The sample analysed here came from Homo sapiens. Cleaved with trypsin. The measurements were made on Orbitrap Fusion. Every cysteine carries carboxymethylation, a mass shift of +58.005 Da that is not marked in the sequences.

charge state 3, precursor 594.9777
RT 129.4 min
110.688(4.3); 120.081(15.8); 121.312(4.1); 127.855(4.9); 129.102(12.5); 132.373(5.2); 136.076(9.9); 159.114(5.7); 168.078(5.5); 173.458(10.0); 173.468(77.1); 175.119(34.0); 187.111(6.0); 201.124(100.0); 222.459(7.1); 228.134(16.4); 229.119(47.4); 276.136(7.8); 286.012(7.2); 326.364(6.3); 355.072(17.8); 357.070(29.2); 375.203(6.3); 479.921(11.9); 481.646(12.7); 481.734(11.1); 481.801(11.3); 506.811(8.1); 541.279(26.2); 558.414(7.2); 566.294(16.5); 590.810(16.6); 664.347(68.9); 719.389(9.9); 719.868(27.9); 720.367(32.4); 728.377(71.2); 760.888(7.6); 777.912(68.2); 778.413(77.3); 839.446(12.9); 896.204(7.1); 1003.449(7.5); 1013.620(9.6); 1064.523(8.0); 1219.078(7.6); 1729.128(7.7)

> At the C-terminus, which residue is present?
The residue is arginine (R).

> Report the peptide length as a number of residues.
Its length is 14 residues.

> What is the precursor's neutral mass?
Taking the proton mass 1.00728 off the m/z and then multiplying by 3 gives 1781.911 Da.

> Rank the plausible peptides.
DIVQFVPFRDYIDR
Confidence: 99%

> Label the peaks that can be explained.
y1 175.119; y4 566.294; y8++ 541.279; y9++ 590.810; y10++ 664.347; y11++ 728.377; y12++ 777.912; b2 229.119; y8-NH3 1064.523; y11-NH3++ 719.868; a2 201.124; int(VQ) 228.134; int(QF) 276.136; int(VQF) 375.203; imm(F) 120.081; imm(Y) 136.076; y11-NH3++ iso1 720.367; y12++ iso1 778.413

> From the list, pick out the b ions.
b2.

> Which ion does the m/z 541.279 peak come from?
The peak at m/z 541.279 is assigned to y8++, which represents the last 8 residues (PFRDYIDR), charge 2+.